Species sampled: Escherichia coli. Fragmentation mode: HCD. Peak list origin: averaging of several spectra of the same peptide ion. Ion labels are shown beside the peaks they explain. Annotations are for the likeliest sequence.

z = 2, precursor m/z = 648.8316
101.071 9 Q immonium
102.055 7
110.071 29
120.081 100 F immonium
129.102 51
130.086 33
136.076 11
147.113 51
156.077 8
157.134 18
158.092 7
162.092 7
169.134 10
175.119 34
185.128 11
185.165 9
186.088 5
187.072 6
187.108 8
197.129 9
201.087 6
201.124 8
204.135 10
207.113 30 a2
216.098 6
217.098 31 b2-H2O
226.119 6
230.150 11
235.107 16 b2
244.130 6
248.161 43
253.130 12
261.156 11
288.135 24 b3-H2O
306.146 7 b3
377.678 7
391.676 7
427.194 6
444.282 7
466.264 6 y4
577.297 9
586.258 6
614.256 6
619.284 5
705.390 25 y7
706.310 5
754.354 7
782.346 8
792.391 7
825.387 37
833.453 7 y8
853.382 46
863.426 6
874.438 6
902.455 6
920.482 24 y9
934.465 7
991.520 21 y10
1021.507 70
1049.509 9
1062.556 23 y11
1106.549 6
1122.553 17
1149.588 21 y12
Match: FSAASQPAAPVTK plus a sodium ion in place of a proton (+21.982 Da), site not determined (near certain, 99%)
Protein: Negative modulator of initiation of replication (seqA, P0AFY8)